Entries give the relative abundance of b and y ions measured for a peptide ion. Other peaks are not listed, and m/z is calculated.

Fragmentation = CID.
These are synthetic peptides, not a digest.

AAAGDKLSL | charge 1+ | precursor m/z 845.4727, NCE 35
271.140 29 b4,
332.218 8 y3,
386.167 1191 b5,
460.313 912 y4,
514.262 2079 b6,
575.340 240 y5,
627.346 10000 b7,
632.361 793 y6,
703.398 1648 y7,
714.378 4084 b8,
774.436 132 y8

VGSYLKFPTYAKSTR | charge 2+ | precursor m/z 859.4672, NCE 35
244.129 10 b3,
276.167 39 y2,
363.199 167 y3,
398.224 21 b7++,
407.193 134 b4,
413.725 36 y7++,
462.251 107 y8++,
491.294 210 y4,
497.274 24 b9++,
520.277 686 b5,
535.785 268 y9++,
562.331 300 y5,
599.833 360 y10++,
614.324 31 b11++,
648.372 528 b6,
656.375 389 y11++,
678.372 49 b12++,
721.888 11 b13++,
725.394 254 y6,
737.906 310 y12++,
772.411 135 b14++,
781.422 464 y13++,
795.440 2727 b7,
809.933 370 y14++,
826.442 334 y7,
892.493 60 b8,
923.495 10000 y8,
993.540 43 b9,
1070.563 8413 y9,
1156.604 170 b10,
1198.658 2869 y10,
1227.641 134 b11,
1311.742 461 y11,
1355.736 153 b12,
1442.768 34 b13,
1474.805 11 y12,
1543.816 69 b14,
1561.837 42 y13

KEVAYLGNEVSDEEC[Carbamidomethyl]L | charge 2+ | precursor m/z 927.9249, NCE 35
258.145 24 b2,
292.133 2136 y2,
357.213 1024 b3,
421.175 1263 y3,
428.250 1367 b4,
438.235 171 b8++,
550.218 637 y4,
552.290 540 b10++,
591.314 5259 b5,
653.320 418 b12++,
665.245 1277 y5,
704.398 7983 b6,
717.841 840 b13++,
752.277 5981 y6,
761.419 1591 b7,
782.362 1575 b14++,
851.345 3462 y7,
862.378 5688 b15++,
875.462 1938 b8,
980.388 1295 y8,
1004.505 3679 b9,
1094.431 977 y9,
1103.573 10000 b10,
1151.452 6831 y10,
1190.605 2603 b11,
1264.536 6812 y11,
1305.632 2281 b12,
1427.599 3076 y12,
1434.675 2927 b13,
1498.637 1714 y13,
1563.717 5244 b14,
1597.705 515 y14,
1723.748 10 b15,
1726.748 91 y15

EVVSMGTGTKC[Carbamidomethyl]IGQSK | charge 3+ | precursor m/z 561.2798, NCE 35
210.116 3 y4++,
229.118 160 b2,
234.145 56 y2,
266.658 41 y5++,
328.187 39 b3,
346.673 68 y6++,
362.203 38 y3,
410.721 116 y7++,
415.219 27 b4,
419.225 750 y4,
461.245 121 y8++,
489.755 685 y9++,
532.309 379 y5,
540.279 334 y10++,
546.259 191 b5,
568.790 9028 y11++,
575.765 4 b11++,
603.281 10 b6,
632.307 22 b12++,
634.310 2261 y12++,
677.826 10000 y13++,
692.340 439 y6,
704.328 33 b7,
727.361 2681 y14++,
761.350 9 b8,
768.363 40 b15++,
776.895 43 y15++,
820.435 28 y7,
862.398 29 b9,
921.482 6 y8,
978.504 4 y9,
990.492 29 b10,
1150.523 8 b11

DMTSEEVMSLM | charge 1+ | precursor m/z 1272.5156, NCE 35
481.215 32 y4,
564.197 26 b5,
580.283 158 y5,
693.240 424 b6,
709.326 174 y6,
792.308 1974 b7,
838.369 515 y7,
923.349 3262 b8,
925.401 92 y8,
1010.381 3672 b9,
1026.448 158 y9,
1123.465 10000 b10,
1157.489 47 y10

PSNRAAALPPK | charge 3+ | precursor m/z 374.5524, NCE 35
147.113 809 y1,
171.113 441 y3++,
185.092 759 b2,
228.122 739 b4++,
244.166 712 y2,
263.173 630 y5++,
299.135 1317 b3,
299.159 1317 b6++,
334.677 890 b7++,
341.218 4319 y3,
391.219 4019 b8++,
412.261 463 y8++,
439.746 4478 b9++,
454.302 1014 y4,
455.236 1078 b4,
469.283 2395 y9++,
488.272 2712 b10++,
512.799 10000 y10++,
525.340 1090 y5,
526.273 1022 b5,
596.377 268 y6,
597.310 307 b6,
667.414 186 y7,
668.347 789 b7,
781.432 1040 b8,
878.484 75 b9